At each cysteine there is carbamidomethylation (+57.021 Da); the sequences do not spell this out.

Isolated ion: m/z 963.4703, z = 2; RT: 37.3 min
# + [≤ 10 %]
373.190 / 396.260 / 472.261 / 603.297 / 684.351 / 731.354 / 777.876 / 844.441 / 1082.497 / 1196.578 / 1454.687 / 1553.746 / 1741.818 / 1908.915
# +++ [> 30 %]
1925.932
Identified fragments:
y5: 684.351
y9: 1082.497
y12 +MQL: 1454.687
y13 +V: 1553.746
y15 +GM: 1741.818
b4: 373.190
b5 +V: 472.261
b6 +M: 603.297
b7 +Q: 731.354
b8 +L: 844.441
p: 1925.932
Leading candidate: ALGMVMQLPEGDRYSMK
Estimated confidence: high
Modified residues: none
Elemental formula: C82H136N22O25S3
Calculated mass: 1924.9209 Da
Intensity explained: 95%
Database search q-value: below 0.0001
Protein match: ATP-dependent zinc metalloprotease FtsH (ftsH, B8H444)
Protein's organism: Caulobacter vibrioides
Neutral mass: 1924.926 Da
Order not shown by the fragments: A1-L2, G3-M4, P9-D12, R13-K17

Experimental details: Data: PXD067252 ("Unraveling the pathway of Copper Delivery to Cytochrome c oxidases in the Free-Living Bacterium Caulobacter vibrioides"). The sample analysed here came from Caulobacter vibrioides NA1000. Experimental condition: strain: NA1000; material: whole cells. The peptides come from proteins digested with trypsin. Note that the instrument was timsTOF Pro.